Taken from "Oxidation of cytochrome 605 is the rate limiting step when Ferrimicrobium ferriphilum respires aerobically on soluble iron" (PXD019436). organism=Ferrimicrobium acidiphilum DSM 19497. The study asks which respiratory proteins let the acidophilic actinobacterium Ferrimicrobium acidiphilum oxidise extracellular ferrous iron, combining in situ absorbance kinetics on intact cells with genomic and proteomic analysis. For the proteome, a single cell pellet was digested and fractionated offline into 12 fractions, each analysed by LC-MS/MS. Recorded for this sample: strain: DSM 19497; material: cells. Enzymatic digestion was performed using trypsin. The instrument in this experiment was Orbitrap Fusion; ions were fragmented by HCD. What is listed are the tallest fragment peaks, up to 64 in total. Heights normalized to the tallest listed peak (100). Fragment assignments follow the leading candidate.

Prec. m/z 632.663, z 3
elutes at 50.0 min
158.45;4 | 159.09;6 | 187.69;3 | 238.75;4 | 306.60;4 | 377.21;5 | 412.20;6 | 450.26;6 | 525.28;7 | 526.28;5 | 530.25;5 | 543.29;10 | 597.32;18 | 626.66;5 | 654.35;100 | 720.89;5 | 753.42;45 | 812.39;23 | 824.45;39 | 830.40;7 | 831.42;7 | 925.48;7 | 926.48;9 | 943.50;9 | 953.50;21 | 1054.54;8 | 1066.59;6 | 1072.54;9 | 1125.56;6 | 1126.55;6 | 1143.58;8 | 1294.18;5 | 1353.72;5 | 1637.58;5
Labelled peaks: {"159.09": "Imm-W", "377.21": "y(7)^2", "412.20": "b(4)-H2O", "450.26": "y(4)", "525.28": "b(5)-H2O", "543.29": "b(5)", "597.32": "y(5)", "626.66": "precursor-H2O^3", "654.35": "y(6)", "753.42": "y(7)", "812.39": "b(8)-H2O", "824.45": "y(8)", "830.40": "b(8)", "925.48": "b(9)-H2O", "943.50": "b(9)", "953.50": "y(9)", "1054.54": "b(10)-H2O", "1066.59": "y(10)", "1072.54": "b(10)", "1125.56": "b(11)-H2O", "1143.58": "b(11)"}
Ranked matches:
1. AATWLASELEAVGFTTTK (90%)
PTMs: none
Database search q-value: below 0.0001
Order not shown by the fragments: A1-L5, A6-E8, T15-K18